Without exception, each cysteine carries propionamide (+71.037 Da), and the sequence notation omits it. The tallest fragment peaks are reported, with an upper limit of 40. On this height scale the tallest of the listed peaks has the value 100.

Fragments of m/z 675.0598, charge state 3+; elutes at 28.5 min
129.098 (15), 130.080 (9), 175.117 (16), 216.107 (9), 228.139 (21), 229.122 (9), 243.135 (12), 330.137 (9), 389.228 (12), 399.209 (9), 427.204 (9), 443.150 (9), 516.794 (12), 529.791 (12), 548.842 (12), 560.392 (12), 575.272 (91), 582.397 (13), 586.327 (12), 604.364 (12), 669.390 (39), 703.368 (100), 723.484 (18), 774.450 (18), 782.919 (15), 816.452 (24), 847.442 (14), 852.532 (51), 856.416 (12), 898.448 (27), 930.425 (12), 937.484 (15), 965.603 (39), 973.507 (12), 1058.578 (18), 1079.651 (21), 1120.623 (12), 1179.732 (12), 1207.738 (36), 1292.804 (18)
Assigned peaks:
mz,ion
175.117,y(1)+ +R
575.272,y(5)+
703.368,y(6)+ +K
816.452,y(7)+ +I
1058.578,y(9)+ +NQ
529.791,y(9)++
586.327,y(10)++ +L
723.484,b(6)+
852.532,b(7)+ +E
965.603,b(8)+ +L
1079.651,b(9)+ +N
1207.738,b(10)+ +Q
604.364,b(10)++
669.390,p-NH3+++
243.135,LE internal
First choice: ILRVQLELNQIKGEVDR 0.99
Mods: none; Calculated mass: 2022.1586 Da; Mass error: -0.5 ppm; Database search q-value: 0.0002; Precursor neutral mass: 2022.158 Da; Order not fixed by the main ion series: I1-L6, G13-D16

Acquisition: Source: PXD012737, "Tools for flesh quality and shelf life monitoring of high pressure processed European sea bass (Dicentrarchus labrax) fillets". Biological source: Dicentrarchus labrax. Recorded for this sample: run type: pooled QC. Proteolysis was carried out with trypsin. These spectra were measured on TripleTOF 5600.